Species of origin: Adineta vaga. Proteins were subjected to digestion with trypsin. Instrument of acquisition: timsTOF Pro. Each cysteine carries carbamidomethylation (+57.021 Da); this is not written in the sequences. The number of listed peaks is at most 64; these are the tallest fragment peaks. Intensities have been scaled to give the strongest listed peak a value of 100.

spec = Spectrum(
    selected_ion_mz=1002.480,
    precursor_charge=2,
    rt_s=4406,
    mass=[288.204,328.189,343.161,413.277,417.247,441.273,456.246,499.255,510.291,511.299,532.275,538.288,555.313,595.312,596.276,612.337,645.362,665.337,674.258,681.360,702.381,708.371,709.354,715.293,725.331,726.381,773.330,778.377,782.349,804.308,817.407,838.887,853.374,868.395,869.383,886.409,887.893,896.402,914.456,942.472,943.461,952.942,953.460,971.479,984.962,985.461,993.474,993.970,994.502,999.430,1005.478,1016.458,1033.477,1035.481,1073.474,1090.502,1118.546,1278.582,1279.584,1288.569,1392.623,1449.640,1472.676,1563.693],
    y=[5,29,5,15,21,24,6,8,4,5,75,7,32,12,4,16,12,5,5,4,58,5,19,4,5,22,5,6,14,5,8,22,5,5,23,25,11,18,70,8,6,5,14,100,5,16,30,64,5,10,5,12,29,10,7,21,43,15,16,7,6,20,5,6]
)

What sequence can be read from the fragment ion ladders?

The precursor ion at m/z 1002.480 carries charge 2+, so its neutral mass is 2002.945 Da.

The y series is read from the C-terminus and starts from water plus a proton (19.018):
y2 288.204: +269.186 = a gap that could be L/I + R
y3 417.247: +129.043 = E
y4 532.275: +115.028 = D
y5 645.362: +113.087 = L/I
y6 702.381: +57.019 = G
y7 817.407: +115.026 = D
y8 914.456: +97.049 = P
y9 971.479: +57.023 = G
y10 1118.546: +147.067 = F
y11 1278.582: +160.036 = C(+57.02)
y12 1392.623: +114.041 = N
y13 1449.640: +57.017 = G
y14 1563.693: +114.053 = N
Intact peptide (MH+) less the final y ion: 440.26 = an open gap

The b ions, taken from the N-terminus, build up from a proton (1.007):
b 328.189: +327.182 = an open gap
b 441.273: +113.084 = L/I
b 555.313: +114.040 = N
b 612.337: +57.024 = G
b 726.381: +114.044 = N
b 886.409: +160.028 = C(+57.02)
b 1033.477: +147.068 = F
b 1090.502: +57.025 = G
b 1472.676: +382.174 = an open gap

The steps fix <327.182>LNGNCFGPDGLDE<269.186>, where a mass stands for residues that they leave open. L stands for leucine or isoleucine, which have the same mass.

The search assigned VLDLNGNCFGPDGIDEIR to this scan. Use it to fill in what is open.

327.182 Da is VLD, whose residues add up to 327.179.
269.186 Da is IR, whose residues add up to 269.185.
Calculated mass 2002.942 Da; observed 2002.945 Da.

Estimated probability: 99%
Matched peaks: 288.204 y2 +IR; 417.247 y3 +E; 532.275 y4 +D; 645.362 y5 +I; 702.381 y6 +G; 817.407 y7 +D; 914.456 y8 +P; 971.479 y9 +G; 1118.546 y10 +F; 1278.582 y11 +C; 1392.623 y12 +N; 1449.640 y13 +G; 725.331 y13++; 1563.693 y14 +N; 782.349 y14++; 838.887 y15++ +L; 896.402 y16++ +D; 952.942 y17++ +L; 328.189 b3 +VLD; 441.273 b4 +L; 555.313 b5 +N; 612.337 b6 +G; 726.381 b7 +N; 886.409 b8 +C; 1033.477 b9 +F; 1090.502 b10 +G; 1472.676 b14; 953.460 y9-H2O; 773.330 y14-H2O++; 887.893 y16-NH3++; 538.288 b5-NH3; 595.312 b6-NH3; 708.371 b7-H2O; 709.354 b7-NH3; 868.395 b8-H2O; 869.383 b8-NH3; 1016.458 b9-NH3; 1073.474 b10-NH3; 413.277 a4; 1005.478 a9; 993.474 parent-H2O++; 993.970 parent-NH3++; 343.161 internal DLN; 456.246 internal LDLN; 1279.584 y11 13C